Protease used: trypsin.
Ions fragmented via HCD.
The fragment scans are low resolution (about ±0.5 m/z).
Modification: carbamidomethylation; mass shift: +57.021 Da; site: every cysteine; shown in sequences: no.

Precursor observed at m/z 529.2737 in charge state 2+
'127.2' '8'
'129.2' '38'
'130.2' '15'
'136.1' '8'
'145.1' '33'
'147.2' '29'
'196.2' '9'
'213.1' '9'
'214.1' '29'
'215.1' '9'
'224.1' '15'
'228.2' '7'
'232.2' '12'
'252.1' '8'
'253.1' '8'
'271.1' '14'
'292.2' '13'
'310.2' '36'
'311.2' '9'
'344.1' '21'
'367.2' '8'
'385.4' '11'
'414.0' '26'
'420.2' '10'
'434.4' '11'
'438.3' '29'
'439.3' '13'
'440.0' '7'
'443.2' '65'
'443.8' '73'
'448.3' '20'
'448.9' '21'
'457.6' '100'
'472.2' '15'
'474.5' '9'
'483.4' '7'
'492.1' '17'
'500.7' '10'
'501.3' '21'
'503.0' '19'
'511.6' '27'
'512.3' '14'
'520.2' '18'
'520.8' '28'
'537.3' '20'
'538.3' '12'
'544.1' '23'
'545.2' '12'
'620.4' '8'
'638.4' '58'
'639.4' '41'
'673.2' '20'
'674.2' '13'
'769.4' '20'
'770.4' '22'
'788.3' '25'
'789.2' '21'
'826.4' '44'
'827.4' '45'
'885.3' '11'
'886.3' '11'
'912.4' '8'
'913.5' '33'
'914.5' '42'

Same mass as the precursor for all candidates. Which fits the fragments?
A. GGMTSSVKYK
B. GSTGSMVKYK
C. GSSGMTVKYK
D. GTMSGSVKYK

Best fit: C

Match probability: 99%
Fragment matches: 129.2 -> y1-H2O, 136.1 -> Y immonium, 145.1 -> b2, 147.2 -> y1, 214.1 -> b3-H2O, 232.2 -> b3, 271.1 -> b4-H2O, 292.2 -> y2-H2O, 310.2 -> y2, 385.4 -> y6^2+, 420.2 -> b5 or y3-H2O, 438.3 -> y3, 457.6 -> y8^2+, 520.2 -> precursor-H2O^2+, 537.3 -> y4, 620.4 -> b7 or y5-H2O, 638.4 -> y5, 769.4 -> y6, 826.4 -> y7, 913.5 -> y8